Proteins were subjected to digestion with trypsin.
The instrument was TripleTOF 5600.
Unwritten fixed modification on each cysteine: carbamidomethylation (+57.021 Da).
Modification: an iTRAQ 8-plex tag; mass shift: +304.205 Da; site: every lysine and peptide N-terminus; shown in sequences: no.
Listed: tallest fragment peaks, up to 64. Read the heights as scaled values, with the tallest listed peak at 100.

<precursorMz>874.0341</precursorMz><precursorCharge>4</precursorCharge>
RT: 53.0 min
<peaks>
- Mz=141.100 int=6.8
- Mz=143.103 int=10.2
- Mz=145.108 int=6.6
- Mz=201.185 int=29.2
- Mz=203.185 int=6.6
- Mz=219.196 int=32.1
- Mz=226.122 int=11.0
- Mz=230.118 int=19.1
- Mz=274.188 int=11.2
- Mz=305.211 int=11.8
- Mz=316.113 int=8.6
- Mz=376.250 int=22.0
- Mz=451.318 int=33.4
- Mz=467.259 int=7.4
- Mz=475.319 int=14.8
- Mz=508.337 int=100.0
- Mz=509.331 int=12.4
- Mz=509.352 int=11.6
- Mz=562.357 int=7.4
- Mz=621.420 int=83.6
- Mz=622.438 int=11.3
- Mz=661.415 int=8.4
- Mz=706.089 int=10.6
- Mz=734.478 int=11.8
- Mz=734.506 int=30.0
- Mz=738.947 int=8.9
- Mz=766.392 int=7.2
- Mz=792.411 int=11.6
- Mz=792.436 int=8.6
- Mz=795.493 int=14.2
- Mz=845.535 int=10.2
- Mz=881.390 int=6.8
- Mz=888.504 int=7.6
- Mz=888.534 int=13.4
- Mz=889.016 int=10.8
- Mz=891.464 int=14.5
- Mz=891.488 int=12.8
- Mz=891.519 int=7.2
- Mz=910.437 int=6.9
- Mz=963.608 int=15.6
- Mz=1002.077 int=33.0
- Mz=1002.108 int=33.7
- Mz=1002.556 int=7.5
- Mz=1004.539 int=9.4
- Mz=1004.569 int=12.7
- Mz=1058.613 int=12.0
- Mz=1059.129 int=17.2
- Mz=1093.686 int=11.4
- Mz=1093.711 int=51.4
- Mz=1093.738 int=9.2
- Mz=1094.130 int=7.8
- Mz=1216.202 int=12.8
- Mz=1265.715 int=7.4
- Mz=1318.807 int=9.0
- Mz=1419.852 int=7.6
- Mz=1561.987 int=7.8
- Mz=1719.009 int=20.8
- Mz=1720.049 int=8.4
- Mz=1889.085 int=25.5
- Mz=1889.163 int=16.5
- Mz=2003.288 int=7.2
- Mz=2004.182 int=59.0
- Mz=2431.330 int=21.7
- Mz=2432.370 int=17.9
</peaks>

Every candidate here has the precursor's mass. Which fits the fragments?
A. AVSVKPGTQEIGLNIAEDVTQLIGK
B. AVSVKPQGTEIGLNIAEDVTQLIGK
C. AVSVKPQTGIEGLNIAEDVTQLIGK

C
Matches (b and y ions) = 20 for A, 21 for B and 23 for C.

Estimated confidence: 99%
Fragment ions: 305.211 -> cleaved tag; 316.113 -> internal AED; 376.250 -> b1; 451.318 -> y1; 475.319 -> b2; 508.337 -> y2; 562.357 -> b3; 621.420 -> y3; 661.415 -> b4; 734.506 -> y4; 738.947 -> b9++; 795.493 -> b10++; 845.535 -> y5-NH3; 888.534 -> b12++; 963.608 -> y6; 1002.077 -> b14++; 1058.613 -> b15++; 1093.711 -> b5; 1094.130 -> b16++; 1216.202 -> b18++; 1265.715 -> b19++; 1318.807 -> b7; 1419.852 -> b8; 1719.009 -> b11; 1889.163 -> b13; 2431.330 -> b18